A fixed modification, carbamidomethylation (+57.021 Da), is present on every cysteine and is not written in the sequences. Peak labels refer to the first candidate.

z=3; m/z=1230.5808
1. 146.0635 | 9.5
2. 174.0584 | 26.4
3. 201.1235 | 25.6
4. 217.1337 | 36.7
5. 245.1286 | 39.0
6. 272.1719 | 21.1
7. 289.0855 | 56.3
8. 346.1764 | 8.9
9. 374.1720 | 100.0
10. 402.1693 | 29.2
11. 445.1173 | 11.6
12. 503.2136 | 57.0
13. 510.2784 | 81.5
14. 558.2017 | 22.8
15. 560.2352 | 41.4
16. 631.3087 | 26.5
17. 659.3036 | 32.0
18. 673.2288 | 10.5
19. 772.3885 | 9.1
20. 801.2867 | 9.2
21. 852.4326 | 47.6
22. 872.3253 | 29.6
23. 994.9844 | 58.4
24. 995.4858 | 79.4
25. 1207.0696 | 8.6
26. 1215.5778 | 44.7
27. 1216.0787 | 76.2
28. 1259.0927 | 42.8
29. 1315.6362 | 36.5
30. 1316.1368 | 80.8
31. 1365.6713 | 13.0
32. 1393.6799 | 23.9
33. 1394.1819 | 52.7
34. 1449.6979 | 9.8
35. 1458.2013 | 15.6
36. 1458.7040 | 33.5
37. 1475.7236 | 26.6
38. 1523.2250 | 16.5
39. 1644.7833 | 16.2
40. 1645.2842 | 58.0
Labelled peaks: a1 (146.0635), b1 (174.0584), int LS (201.1235), int PF-CO (217.1337), int PF (245.1286), y2 (272.1719), b2 (289.0855), a3 (374.1720), b3 (402.1693), int PFEE (503.2136), y4 (510.2784), int PFEEG (560.2352), int PFEEGV (659.3036), y7 (852.4326), y17^2 (994.9844), y17^2 13C (995.4858), y22-NH3^2 (1207.0696), y22^2 (1215.5778), y22^2 13C (1216.0787), y23^2 (1259.0927), y24^2 (1315.6362), y24^2 13C (1316.1368), y26^2 (1393.6799), y26^2 13C (1394.1819), y27-NH3^2 (1449.6979), y27^2 (1458.2013), y13-NH3 (1458.7040), y13 (1475.7236), y30^2 (1644.7833), y30^2 13C (1645.2842)
Interpretation: [+42.0106]-MDIPFEEGVLSPSAADMRPEPPNSLDLNDTHPR
Chance of being right: 90%
Molecular formula: C158H245N43O55S2
Calculated mass: 3688.7138 Da
Matched intensity: 89%
From protein: Protein prune homolog 2 (PRUNE2, Q8WUY3)
Protein positions: 2767-2799
Organism: Homo sapiens
Neutral mass: 3688.721 Da

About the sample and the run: Source organism: Homo sapiens. Experimental condition: clinical group: histologically normal; time: adult; material: frontal cortex; extract: basic reversed-phase peptide fractionation; method: basic reversed-phase fractionation, LTQ Orbitrap Elite; fraction: 10. Frag. method: HCD.